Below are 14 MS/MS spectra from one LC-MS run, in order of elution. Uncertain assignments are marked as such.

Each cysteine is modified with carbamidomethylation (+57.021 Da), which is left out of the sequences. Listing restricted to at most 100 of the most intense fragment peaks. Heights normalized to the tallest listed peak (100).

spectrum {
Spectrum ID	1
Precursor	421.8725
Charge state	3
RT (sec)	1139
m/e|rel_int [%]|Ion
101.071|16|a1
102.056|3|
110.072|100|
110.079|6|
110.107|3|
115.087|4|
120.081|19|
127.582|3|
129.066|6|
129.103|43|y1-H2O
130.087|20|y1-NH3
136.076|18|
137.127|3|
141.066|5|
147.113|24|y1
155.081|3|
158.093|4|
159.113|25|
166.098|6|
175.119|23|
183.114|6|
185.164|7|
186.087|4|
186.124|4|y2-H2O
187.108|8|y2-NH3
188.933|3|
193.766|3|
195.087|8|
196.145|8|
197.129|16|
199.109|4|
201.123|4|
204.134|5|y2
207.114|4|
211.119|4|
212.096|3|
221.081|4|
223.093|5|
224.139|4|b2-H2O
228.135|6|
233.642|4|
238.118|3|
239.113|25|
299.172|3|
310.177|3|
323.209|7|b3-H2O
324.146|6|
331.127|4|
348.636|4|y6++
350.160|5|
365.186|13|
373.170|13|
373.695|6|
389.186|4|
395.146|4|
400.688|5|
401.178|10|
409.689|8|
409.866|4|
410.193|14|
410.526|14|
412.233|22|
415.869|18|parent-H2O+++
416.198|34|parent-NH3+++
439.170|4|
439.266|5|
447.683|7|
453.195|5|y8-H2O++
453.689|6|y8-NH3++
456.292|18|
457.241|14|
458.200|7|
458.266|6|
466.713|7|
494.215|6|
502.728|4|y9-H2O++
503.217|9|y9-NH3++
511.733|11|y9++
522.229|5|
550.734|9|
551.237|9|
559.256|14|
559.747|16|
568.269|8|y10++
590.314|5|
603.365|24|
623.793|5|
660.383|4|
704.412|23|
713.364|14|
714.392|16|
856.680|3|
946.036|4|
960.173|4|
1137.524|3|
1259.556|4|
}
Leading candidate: QLVVQPDNQGK and a calcium ion in place of two protons (+37.947 Da), position not fixed by the fragments
Confidence: weak, 60%
Other possibilities: QLREEM[Oxidation]EQGK - very weak, 5%; something unlisted - very weak, 35%
The fragments do not clearly separate these candidates.
Measured neutral mass: 1262.596 Da

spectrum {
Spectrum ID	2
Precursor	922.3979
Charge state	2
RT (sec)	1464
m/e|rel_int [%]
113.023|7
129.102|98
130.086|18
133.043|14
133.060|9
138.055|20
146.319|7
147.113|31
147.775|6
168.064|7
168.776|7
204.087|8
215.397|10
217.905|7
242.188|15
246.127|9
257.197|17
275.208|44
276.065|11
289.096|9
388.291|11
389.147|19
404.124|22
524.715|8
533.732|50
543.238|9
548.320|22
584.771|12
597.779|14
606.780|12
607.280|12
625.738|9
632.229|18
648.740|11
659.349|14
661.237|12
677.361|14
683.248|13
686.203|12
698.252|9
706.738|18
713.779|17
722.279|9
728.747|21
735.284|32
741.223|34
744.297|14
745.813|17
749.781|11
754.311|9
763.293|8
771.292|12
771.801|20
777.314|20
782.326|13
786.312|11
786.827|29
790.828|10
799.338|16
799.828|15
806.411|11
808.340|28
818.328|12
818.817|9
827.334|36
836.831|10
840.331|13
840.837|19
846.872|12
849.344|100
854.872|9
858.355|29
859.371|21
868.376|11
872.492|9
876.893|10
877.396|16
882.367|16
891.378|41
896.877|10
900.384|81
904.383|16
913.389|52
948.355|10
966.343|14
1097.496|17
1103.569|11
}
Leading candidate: no peptide assigned
Measured neutral mass: 1842.781 Da

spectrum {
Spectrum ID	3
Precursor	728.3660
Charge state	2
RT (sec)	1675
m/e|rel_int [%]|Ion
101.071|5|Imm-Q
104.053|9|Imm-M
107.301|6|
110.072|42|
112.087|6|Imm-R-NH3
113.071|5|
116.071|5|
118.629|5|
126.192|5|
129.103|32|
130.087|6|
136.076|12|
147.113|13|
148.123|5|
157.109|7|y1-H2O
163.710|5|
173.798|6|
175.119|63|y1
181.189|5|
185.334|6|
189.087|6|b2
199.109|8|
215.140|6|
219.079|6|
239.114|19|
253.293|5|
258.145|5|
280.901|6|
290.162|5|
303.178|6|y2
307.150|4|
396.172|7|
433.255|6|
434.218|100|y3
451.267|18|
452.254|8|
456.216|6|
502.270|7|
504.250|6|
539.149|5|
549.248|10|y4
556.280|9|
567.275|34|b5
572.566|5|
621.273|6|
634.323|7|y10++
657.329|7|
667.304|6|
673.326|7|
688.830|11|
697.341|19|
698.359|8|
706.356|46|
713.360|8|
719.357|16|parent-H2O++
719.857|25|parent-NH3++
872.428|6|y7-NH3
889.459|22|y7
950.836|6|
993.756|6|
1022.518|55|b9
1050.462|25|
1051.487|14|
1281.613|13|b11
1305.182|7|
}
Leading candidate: TSIKDQVIDMQR + a sodium ion in place of a proton (+21.982 Da) (site open)
Confidence: strong, 90%
Protein's organism: Salmo salar; Measured neutral mass: 1454.717 Da

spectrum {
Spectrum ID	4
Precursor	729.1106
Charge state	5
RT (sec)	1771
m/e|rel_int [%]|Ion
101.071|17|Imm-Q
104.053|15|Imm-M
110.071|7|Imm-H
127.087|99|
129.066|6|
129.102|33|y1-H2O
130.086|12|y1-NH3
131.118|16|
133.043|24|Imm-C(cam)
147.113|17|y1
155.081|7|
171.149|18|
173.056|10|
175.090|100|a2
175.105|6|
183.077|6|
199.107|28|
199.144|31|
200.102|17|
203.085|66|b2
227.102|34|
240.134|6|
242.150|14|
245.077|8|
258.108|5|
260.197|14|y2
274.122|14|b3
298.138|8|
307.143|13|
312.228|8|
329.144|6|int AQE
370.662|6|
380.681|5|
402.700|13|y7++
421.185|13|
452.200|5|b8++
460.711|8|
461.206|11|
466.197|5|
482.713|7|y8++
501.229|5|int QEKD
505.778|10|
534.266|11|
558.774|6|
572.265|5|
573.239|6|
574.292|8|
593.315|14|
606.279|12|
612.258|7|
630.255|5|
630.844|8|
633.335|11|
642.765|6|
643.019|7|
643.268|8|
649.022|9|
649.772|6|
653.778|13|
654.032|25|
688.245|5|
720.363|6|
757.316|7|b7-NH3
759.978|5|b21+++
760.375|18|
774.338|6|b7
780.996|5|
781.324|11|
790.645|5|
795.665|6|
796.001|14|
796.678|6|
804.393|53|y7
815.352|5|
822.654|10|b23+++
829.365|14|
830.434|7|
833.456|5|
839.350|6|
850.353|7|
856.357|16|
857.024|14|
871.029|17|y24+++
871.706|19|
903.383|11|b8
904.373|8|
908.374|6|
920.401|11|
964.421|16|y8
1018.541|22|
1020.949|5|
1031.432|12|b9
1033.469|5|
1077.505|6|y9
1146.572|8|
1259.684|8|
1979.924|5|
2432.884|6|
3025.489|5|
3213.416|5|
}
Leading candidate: AMAQEKDEQPEAGGCTHASEQMGVLCPTGCELK with a sodium ion in place of a proton (+21.982 Da); the site is not settled
Confidence: weak, 40%
Other possibilities: something unlisted - weak, 60%
Measured neutral mass: 3640.517 Da

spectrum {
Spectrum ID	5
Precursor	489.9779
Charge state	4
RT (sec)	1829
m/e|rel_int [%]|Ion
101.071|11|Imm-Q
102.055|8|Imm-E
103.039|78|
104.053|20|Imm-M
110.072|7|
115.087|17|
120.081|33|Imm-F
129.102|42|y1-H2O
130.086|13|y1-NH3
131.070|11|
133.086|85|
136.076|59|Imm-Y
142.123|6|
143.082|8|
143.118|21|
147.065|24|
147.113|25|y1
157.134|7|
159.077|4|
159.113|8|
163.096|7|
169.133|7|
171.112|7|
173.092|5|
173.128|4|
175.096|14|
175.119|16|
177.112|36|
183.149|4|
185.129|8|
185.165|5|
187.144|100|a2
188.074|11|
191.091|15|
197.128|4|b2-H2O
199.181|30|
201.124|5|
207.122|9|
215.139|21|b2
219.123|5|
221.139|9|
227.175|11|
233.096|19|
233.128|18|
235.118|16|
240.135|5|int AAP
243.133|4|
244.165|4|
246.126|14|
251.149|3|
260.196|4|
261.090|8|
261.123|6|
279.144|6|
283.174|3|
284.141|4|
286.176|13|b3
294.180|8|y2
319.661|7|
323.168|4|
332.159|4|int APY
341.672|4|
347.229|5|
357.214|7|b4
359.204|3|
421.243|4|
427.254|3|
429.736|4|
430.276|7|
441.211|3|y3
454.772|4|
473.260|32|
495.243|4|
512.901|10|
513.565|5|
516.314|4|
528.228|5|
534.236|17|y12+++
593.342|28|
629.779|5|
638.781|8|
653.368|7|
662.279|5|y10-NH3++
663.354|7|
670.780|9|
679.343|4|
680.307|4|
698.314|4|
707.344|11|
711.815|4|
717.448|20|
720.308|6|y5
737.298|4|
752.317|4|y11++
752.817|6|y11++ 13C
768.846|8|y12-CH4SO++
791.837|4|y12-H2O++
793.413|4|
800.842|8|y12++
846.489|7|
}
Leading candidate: TLAAPYAEEYKEQM[Oxidation]FK with a sodium ion in place of a proton (+21.982 Da) (unlocalised)
Confidence: weak, 40%
Other possibilities: something unlisted - weak, 60%
Measured neutral mass: 1955.882 Da

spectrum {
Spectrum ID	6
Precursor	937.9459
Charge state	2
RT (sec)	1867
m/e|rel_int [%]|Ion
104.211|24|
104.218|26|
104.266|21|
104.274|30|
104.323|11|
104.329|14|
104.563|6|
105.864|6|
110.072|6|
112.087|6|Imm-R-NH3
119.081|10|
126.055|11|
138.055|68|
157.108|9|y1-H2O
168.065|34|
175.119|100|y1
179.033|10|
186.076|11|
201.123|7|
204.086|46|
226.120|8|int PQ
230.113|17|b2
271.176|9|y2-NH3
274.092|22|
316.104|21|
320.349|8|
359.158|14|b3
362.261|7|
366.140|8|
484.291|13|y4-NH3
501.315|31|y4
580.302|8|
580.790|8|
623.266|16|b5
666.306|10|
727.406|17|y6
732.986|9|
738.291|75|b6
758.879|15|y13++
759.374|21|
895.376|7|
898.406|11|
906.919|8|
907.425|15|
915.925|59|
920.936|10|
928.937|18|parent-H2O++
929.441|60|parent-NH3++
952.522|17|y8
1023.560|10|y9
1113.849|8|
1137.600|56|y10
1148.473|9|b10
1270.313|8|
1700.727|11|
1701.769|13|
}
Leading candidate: TQELEDNAPQPENVLR with a sodium ion in place of a proton (+21.982 Da) (unlocalised)
Confidence: strong, 90%
Protein's organism: Salmo salar; Measured neutral mass: 1873.877 Da

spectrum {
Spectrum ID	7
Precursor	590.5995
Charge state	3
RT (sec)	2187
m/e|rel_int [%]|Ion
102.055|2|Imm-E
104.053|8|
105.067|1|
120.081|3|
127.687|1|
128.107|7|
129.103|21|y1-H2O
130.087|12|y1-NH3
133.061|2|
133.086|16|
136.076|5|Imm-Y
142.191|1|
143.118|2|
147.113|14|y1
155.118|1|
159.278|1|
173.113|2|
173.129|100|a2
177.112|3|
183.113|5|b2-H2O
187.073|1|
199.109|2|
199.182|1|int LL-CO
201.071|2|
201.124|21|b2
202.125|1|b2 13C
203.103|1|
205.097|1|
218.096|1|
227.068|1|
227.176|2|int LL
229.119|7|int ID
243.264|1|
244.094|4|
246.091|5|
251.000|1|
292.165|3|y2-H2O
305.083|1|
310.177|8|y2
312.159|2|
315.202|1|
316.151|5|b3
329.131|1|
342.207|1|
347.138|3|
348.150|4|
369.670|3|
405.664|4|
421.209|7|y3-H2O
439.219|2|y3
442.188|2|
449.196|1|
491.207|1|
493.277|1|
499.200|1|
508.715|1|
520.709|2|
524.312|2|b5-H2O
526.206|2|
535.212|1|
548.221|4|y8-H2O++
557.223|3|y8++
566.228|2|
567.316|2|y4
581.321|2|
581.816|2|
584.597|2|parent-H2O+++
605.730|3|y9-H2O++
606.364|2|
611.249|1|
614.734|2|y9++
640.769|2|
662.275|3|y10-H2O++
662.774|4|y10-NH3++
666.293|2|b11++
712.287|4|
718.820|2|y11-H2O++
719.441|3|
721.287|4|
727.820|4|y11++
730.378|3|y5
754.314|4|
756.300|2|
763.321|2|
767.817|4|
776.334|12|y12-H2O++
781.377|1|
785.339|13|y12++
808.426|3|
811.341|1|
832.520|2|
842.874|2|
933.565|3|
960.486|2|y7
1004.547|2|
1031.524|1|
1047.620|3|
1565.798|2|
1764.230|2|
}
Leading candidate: SIDLLDDTEYKEYK, carrying a potassium ion in place of a proton (+37.956 Da) at an undetermined site
Confidence: strong, 90%
Measured neutral mass: 1768.777 Da

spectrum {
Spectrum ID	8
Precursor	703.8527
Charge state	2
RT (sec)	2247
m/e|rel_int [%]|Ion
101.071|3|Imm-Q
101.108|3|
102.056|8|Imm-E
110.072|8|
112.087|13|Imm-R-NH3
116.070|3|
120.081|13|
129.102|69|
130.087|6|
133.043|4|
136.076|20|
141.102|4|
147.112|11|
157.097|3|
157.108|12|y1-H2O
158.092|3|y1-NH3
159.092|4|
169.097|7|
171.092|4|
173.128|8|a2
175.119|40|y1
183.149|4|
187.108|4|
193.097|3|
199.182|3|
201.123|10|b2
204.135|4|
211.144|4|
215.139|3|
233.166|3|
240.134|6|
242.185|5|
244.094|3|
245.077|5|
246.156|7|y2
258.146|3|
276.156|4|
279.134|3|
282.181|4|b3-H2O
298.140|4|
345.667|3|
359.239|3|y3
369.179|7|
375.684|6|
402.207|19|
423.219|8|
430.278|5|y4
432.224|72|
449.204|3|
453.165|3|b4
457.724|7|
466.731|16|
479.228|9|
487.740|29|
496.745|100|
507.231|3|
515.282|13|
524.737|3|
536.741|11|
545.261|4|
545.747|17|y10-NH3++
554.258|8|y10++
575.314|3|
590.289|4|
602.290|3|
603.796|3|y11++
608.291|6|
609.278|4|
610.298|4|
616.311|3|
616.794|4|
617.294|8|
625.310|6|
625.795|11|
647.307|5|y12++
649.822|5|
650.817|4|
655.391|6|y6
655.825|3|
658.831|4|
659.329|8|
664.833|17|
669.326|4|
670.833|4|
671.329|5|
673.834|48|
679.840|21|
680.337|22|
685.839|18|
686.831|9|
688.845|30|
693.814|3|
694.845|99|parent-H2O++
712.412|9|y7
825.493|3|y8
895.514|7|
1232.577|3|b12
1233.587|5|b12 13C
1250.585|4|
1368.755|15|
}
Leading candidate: ISVDEIGPQALAR and a calcium ion in place of two protons (+37.947 Da), position not fixed by the fragments
Confidence: moderate, 75%
Other possibilities: something unlisted - very weak, 25%
Measured neutral mass: 1405.691 Da

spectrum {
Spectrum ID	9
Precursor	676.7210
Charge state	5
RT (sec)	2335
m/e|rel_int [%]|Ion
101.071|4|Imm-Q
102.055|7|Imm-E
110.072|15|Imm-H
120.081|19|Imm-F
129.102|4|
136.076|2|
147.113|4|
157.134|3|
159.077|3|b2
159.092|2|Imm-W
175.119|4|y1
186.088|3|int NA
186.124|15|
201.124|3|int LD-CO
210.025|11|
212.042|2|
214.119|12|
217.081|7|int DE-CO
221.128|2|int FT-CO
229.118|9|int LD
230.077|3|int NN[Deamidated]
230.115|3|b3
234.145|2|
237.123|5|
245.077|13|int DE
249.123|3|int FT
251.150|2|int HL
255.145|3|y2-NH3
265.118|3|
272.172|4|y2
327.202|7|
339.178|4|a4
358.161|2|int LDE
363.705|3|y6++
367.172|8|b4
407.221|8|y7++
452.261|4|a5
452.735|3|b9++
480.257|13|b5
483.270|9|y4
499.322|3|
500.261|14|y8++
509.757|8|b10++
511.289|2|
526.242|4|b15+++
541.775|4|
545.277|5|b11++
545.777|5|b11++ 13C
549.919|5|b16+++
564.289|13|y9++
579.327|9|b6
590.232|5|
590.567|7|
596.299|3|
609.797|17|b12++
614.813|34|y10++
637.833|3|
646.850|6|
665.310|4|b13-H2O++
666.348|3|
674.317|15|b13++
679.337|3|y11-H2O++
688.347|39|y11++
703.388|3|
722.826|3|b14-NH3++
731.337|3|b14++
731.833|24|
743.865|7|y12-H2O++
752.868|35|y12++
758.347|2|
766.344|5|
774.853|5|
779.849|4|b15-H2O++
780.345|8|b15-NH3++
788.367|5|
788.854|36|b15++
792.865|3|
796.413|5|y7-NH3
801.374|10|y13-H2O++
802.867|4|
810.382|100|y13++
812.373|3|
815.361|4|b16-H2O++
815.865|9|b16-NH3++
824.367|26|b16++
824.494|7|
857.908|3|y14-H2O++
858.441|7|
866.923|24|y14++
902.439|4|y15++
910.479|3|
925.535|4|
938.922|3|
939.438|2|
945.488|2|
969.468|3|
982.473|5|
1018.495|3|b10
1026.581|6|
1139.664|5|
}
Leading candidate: TGAHLVSTHNAEENN[Deamidated]ALDEFTQWSSRPNPR
Confidence: weak, 45%
Other possibilities: TGAHLVSTHNAEEN[Deamidated]NALDEFTQWSSRPNPR - weak, 45%; TGAHLVSTHNAEENNALDEFTQWSSRPNPR isolated at M+1 - very weak, 5%
Protein's organism: Salmo salar; Measured neutral mass: 3378.569 Da

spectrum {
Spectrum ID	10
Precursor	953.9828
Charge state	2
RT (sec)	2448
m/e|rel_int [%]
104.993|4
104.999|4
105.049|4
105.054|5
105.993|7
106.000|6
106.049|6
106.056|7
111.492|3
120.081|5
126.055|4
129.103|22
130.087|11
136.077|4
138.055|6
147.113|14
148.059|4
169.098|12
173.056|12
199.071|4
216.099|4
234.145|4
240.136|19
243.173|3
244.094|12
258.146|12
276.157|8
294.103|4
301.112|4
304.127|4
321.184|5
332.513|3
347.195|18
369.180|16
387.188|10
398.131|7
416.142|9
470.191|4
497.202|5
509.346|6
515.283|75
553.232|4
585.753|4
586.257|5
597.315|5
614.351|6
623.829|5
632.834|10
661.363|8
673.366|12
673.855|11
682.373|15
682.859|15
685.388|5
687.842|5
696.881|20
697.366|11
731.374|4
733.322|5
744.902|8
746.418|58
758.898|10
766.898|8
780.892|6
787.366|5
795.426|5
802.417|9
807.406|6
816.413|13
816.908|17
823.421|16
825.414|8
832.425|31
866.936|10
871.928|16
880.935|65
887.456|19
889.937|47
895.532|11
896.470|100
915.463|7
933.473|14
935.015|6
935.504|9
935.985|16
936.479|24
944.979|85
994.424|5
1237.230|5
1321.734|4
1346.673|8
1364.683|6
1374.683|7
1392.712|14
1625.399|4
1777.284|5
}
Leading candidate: no peptide assigned
Measured neutral mass: 1905.951 Da

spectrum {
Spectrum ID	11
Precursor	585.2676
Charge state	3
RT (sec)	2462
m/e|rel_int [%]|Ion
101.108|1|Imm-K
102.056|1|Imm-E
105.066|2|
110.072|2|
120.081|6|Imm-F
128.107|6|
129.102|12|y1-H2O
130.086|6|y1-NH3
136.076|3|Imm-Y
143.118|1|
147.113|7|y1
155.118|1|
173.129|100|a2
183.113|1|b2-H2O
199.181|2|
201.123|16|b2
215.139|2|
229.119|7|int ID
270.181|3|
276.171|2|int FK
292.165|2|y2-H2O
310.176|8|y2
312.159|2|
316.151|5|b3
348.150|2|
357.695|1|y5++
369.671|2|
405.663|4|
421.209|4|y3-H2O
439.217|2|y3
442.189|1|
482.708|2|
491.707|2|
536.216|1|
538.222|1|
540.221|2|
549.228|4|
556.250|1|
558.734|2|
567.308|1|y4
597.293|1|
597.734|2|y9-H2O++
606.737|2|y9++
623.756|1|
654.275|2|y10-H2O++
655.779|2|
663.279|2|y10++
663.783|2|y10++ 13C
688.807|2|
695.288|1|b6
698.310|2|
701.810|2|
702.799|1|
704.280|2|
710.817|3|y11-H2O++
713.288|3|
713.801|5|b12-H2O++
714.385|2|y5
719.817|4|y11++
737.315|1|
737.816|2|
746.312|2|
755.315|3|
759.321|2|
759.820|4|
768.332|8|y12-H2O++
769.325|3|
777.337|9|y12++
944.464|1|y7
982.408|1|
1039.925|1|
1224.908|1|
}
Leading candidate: SIDLLDDTEFKEYK plus a potassium ion in place of a proton (+37.956 Da), site not determined
Confidence: strong, 90%
Protein's organism: Salmo salar; Measured neutral mass: 1752.781 Da

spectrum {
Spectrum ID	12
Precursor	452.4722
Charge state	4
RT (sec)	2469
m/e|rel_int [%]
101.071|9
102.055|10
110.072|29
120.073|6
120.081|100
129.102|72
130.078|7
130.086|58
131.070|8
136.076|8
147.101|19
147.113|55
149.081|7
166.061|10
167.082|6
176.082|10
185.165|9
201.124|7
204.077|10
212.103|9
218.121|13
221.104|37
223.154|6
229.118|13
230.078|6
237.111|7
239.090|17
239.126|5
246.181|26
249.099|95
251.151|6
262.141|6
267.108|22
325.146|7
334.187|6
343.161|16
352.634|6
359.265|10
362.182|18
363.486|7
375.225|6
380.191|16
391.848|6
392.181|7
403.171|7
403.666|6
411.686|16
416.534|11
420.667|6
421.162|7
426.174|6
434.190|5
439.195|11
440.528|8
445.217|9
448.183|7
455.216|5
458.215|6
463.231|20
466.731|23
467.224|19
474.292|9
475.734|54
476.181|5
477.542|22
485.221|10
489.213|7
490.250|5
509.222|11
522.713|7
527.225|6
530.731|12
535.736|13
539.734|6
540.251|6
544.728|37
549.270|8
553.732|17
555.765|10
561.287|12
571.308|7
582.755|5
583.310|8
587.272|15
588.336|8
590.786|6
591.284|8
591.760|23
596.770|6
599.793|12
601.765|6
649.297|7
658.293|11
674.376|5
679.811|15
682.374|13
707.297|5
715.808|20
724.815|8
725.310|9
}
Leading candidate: no reliable match
Measured neutral mass: 1805.860 Da

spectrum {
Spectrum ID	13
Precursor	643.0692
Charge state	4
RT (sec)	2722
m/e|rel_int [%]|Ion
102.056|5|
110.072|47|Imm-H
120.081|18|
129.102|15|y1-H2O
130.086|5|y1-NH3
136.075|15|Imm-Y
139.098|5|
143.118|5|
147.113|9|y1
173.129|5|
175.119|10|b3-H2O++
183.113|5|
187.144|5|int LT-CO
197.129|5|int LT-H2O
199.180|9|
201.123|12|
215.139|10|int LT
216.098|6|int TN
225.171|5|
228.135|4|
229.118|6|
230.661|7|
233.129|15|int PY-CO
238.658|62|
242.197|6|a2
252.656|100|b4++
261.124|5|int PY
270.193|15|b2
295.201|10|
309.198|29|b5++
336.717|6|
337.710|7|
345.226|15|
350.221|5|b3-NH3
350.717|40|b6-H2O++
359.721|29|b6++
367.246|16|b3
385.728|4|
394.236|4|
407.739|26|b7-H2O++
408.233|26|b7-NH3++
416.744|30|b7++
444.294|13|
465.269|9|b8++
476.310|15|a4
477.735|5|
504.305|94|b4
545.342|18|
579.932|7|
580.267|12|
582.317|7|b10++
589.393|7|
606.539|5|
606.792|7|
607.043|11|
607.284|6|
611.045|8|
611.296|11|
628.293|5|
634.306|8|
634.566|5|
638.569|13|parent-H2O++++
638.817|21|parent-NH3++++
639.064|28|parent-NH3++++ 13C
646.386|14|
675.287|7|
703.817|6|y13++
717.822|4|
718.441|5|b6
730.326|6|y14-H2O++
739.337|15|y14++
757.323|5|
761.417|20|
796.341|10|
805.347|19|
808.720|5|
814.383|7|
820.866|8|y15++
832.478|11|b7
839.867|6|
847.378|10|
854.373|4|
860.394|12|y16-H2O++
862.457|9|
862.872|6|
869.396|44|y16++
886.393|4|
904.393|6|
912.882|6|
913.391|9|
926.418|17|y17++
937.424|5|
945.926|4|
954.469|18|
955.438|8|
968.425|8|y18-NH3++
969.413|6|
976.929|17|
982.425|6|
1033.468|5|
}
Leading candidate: RLPHLTNPYAVAMTSYALANAEK with a calcium ion in place of two protons (+37.947 Da); the site is not settled
Confidence: weak, 40%
Other possibilities: something unlisted - weak, 60%
Measured neutral mass: 2568.248 Da

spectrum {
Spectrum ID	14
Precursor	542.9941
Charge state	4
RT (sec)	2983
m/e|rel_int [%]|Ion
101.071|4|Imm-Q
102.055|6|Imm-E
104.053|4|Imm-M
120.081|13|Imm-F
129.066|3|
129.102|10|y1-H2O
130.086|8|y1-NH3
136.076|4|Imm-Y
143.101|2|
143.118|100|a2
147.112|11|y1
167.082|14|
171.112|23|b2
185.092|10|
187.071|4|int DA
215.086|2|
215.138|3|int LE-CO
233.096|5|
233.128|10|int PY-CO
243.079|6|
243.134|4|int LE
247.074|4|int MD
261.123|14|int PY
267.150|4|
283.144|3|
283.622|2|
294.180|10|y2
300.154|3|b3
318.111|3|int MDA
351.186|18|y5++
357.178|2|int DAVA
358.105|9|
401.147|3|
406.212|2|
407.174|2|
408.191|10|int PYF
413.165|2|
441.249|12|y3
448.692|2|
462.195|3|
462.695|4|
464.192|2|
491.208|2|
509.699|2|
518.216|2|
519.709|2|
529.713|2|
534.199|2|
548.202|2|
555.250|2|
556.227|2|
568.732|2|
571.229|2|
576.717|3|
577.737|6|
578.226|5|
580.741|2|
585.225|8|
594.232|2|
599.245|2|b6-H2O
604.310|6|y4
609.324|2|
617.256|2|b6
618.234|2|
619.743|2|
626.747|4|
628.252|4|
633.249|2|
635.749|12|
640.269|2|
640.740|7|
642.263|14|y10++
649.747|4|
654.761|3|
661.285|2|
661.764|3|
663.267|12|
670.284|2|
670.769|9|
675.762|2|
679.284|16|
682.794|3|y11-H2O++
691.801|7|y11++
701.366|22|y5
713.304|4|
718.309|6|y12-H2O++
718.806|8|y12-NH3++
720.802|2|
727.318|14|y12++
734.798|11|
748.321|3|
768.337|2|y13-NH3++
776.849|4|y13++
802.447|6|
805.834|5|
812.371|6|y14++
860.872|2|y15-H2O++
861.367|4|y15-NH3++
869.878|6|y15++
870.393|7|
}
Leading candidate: GLEMDAVAVTEEGQPYFFK and a calcium ion in place of two protons (+37.947 Da), position not fixed by the fragments
Confidence: strong, 90%
Protein's organism: Salmo salar; Measured neutral mass: 2167.947 Da

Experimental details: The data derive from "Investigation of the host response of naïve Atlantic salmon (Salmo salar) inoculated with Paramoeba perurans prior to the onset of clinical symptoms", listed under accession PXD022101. Sample species: Salmo salar. Cleaved with trypsin. MS2 spectra: HCD, acquired on Q Exactive.